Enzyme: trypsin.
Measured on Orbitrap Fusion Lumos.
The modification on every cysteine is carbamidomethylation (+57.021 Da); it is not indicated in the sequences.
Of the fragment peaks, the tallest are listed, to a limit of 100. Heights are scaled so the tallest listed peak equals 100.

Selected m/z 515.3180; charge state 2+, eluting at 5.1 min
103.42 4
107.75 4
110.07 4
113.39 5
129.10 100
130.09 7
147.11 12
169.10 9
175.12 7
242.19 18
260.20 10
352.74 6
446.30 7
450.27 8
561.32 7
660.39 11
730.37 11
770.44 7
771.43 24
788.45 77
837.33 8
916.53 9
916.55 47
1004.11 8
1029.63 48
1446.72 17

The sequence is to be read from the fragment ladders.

The precursor's neutral mass is 1028.621 Da, given m/z 515.3180 and charge 2+.

y ladder, starting at 19.018 for water plus a proton, read from the C-terminus:
y1 147.11: +128.09 = K
y2 260.20: +113.09 = L/I
y4 446.30: +186.10 = possibly S + V (order not shown)
y5 561.32: +115.02 = D
y6 660.39: +99.07 = V
y7 788.45: +128.06 = Q
y8 916.55: +128.10 = K
Last y ion to MH+: 113.08 = L/I

Reading from the N-terminal end, the b series starts at a proton (1.007):
b2 242.19: +241.18 = possibly K + L/I (order not shown)
b(n) 770.44: +528.25 = an unread stretch
Step from the last b ion to MH+ less water: 241.18 = possibly K + L/I (order not shown)

These steps get as far as LKQVD[gap 186.10]LK, leaving the gaps open. Each L may be isoleucine.

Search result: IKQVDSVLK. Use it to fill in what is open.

186.10: SV, 186.100 by calculation
Peptide mass: 1028.623 Da (calculated).

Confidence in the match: 99%
What each peak is: y1 = 147.11, y2 = 260.20, y4 = 446.30, y5 = 561.32, y6 = 660.39, y7 = 788.45, y8 = 916.55, b2 = 242.19, b7 = 770.44, y1-H2O = 129.10, y1-NH3 = 130.09, y7-NH3 = 771.43, p = 1029.63